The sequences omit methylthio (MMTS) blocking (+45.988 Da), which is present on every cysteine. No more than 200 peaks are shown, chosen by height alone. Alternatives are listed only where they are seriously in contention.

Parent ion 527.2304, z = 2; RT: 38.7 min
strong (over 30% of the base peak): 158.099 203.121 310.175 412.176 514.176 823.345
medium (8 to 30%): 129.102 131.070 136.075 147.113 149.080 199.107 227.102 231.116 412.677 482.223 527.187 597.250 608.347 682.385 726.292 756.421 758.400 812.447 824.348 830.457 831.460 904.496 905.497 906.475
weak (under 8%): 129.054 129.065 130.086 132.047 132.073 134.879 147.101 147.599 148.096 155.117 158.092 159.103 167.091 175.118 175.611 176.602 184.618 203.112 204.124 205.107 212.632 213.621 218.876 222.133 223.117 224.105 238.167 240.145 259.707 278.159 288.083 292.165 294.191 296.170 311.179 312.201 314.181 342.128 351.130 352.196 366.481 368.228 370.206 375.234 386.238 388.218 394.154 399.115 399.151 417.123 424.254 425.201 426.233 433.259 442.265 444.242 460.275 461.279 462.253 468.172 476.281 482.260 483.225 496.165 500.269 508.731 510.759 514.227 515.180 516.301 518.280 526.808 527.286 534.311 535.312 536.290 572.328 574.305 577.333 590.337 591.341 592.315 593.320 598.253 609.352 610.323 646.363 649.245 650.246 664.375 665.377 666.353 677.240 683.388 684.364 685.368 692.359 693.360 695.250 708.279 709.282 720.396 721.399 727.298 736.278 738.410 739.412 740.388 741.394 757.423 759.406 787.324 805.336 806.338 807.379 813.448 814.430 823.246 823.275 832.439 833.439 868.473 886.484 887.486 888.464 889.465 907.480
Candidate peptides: {"MVPEDGDYK": "firm"}
Molecular formula: C45H68N10O17S | Explained intensity: 47% | Bonds covered: 7 of 8 | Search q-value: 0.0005 | Measured neutral mass: 1052.446 Da | Order taken from the database: M1-V2
Peak identities: 147.113 (y1 +K); 310.175 (y2 +Y); 425.201 (y3 +D); 482.223 (y4 +G); 597.250 (y5 +D); 726.292 (y6 +E); 823.345 (y7 +P); 412.176 (y7^2+); 231.116 (b2 +MV); 129.102 (y1-H2O); 130.086 (y1-NH3); 292.165 (y2-H2O); 708.279 (y6-H2O); 805.336 (y7-H2O); 203.121 (a2); 288.083 (int(DGD)); 342.128 (int(PED)); 399.151 (int(PEDG)); 417.123 (int(EDGD)); 514.176 (int(PEDGD)); 677.240 (int(PEDGDY)); 136.075 (Y immonium); 204.124 (a2 iso1); 311.179 (y2 iso1); 412.677 (y7^2+ iso1); 483.225 (y4 iso1); 515.180 (int(PEDGD) iso1); 598.253 (y5 iso1); 709.282 (y6-H2O iso1); 727.298 (y6 iso1); 806.338 (y7-H2O iso1); 824.348 (y7 iso1)

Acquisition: The sample comes from Marchantia polymorpha. The proteins were cleaved with trypsin. The peptide ions were fragmented by HCD; the mass spectrometer was Orbitrap Exploris 480.